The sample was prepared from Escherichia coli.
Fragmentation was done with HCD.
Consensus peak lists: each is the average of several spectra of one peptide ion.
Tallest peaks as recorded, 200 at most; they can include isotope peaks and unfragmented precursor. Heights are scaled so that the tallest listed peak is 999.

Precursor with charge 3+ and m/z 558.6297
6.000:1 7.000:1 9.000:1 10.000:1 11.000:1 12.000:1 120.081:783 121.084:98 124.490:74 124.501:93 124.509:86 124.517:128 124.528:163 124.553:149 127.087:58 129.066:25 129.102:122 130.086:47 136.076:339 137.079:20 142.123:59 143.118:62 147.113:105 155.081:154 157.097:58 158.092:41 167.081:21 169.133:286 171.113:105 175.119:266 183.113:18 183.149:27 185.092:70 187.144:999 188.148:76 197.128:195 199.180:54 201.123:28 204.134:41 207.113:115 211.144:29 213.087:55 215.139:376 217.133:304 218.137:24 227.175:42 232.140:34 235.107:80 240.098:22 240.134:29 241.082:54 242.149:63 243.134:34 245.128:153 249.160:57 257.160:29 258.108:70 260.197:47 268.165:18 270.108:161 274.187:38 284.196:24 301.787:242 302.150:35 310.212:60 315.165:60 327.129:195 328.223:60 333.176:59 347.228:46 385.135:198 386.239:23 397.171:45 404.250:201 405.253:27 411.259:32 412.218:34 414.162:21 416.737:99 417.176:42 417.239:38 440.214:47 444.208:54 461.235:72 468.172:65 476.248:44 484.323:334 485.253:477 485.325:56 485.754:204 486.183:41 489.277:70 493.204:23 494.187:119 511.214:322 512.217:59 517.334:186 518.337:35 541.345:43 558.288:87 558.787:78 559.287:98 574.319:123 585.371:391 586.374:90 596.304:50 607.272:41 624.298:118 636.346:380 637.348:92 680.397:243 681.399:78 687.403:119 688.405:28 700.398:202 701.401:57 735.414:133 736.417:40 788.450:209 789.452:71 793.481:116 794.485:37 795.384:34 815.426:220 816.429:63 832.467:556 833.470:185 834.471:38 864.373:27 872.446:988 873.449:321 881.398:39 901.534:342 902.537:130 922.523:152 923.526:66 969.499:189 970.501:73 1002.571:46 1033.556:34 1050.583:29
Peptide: PSPDNIQELYLGSLK
Posterior probability: 99%
Modifications: none
Molecular formula: C75H120N18O25
Bonds covered: 12 of 14
Source protein: Glycine--tRNA ligase alpha subunit (glyQ, P00960)
Location: 89-103
Protein's organism: Escherichia coli
Stretches of unproven order: P1-S2, P3-D4
Interpreted peaks: Imm-Y at 136.076, b5 at 511.214, y6 at 680.397, y4 at 404.250, y5 at 517.334, y8 at 922.523, y1-H2O at 129.102, b5-NH3 at 494.187, b6 at 624.298, y7 at 793.481, y1 at 147.113, y6 isotope at 681.399, b2 at 185.092, y8 isotope at 923.526, b5 isotope at 512.217, a2 at 157.097, a6 at 596.304, y2 at 260.197, y1-NH3 at 130.086, y3 at 347.228, b4 at 397.171, b6-NH3 at 607.272, b8 at 881.398, y7 isotope at 794.485, y5 isotope at 518.337, y9-NH3 at 1033.556, y9 at 1050.583, b8-NH3 at 864.373, y4 isotope at 405.253, b5-H2O at 493.204, y4-H2O at 386.239, b2-H2O at 167.081, Imm-Y isotope at 137.079